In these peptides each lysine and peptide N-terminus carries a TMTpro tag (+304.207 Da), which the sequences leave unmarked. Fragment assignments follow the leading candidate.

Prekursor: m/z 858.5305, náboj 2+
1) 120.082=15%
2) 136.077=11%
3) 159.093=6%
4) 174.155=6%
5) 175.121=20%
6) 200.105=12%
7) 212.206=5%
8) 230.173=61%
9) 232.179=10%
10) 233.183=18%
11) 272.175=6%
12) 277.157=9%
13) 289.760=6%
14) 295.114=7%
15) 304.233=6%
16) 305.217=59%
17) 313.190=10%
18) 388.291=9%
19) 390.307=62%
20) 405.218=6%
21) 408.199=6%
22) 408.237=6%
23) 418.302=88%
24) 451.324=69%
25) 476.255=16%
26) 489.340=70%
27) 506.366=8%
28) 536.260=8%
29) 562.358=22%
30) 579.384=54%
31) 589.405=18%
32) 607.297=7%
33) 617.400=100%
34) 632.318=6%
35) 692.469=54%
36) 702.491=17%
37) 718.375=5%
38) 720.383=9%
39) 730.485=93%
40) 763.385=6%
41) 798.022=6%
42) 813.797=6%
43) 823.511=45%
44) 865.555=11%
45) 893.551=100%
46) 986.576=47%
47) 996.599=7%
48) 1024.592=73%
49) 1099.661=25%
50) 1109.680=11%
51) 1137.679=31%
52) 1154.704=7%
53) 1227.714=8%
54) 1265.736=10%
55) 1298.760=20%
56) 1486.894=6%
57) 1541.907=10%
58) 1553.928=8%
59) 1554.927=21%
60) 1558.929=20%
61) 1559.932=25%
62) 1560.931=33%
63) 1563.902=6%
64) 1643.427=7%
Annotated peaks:
451.324	y1 +K
579.384	y2 +Q
692.469	y3 +I
823.511	y4 +M
986.576	y5 +Y
1099.661	y6 +L
1227.714	y7 +Q
1298.760	y8 +A
418.302	b1 +I
489.340	b2 +A
617.400	b3 +Q
730.485	b4 +L
893.551	b5 +Y
1024.592	b6 +M
1137.679	b7 +I
1265.736	b8 +Q
562.358	y2-NH3
390.307	a1
589.405	a3
702.491	a4
865.555	a5
996.599	a6
1109.680	a7
200.105	int. AQ
277.157	int. LY
295.114	int. YM
313.190	int. AQL
405.218	int. QLY
408.199	int. LYM
476.255	int. AQLY
536.260	int. QLYM
136.077	imm Y
305.217	tag ion
Assignment: IAQLYMIQK
ID confidence: confident, 99%
Mods: only the fixed ones | Molecular formula: C67[13C]14H136N14[15N]4O19S | Theoretical neutral mass: 1715.0301 Da | Matched intensity: 76% | Bonds covered: 8 of 8 | Organism: Mus musculus | Measured neutral mass: 1715.046 Da | Stretches of unproven order: none

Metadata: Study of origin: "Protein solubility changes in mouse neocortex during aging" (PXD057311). The analysed material came from Mus musculus. The sample: run type: fraction series; material: neocortex; fraction: basic pH fraction 42. Digestion was done with trypsin. Setup: Orbitrap Exploris 480, HCD.